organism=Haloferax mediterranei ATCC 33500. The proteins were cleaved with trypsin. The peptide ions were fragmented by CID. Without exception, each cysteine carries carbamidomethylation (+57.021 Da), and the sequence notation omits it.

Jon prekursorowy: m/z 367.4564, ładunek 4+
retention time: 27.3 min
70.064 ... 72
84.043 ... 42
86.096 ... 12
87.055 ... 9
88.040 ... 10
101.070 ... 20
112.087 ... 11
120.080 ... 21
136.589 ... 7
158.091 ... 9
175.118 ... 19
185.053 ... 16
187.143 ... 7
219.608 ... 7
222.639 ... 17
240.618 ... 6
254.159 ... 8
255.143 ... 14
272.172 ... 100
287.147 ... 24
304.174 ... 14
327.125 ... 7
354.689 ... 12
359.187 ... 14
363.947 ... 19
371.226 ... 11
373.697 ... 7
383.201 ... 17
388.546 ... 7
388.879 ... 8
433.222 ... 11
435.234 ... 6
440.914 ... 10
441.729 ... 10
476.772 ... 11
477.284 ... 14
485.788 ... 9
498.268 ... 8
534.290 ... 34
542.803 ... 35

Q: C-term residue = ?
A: Arginine, R.

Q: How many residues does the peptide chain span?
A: Residue count: 12.

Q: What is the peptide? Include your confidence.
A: FRPAIRPNDQPR
Confidence: 99%

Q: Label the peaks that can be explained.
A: 70.064 Imm-P | 84.043 Imm-Q-NH3 | 86.096 Imm-L/I | 87.055 Imm-N | 88.040 Imm-D | 101.070 Imm-Q | 112.087 Imm-R-NH3 | 120.080 Imm-F | 136.589 y2^2 | 158.091 y1-NH3 | 175.118 y1 | 254.159 y2-H2O | 255.143 y2-NH3 | 272.172 y2 | 287.147 b2-NH3 | 304.174 b2 | 371.226 b6^2 | 383.201 y3-NH3 | 388.546 y10^3 | 388.879 y10^3 13C | 433.222 y7-NH3^2 | 441.729 y7^2 | 476.772 b8^2 | 498.268 y8^2 | 534.290 b9^2

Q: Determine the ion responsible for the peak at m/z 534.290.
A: The peak at m/z 534.290 is b9^2: the first 9 residues (FRPAIRPND), charge 2+.

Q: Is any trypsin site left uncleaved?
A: The peptide contains none.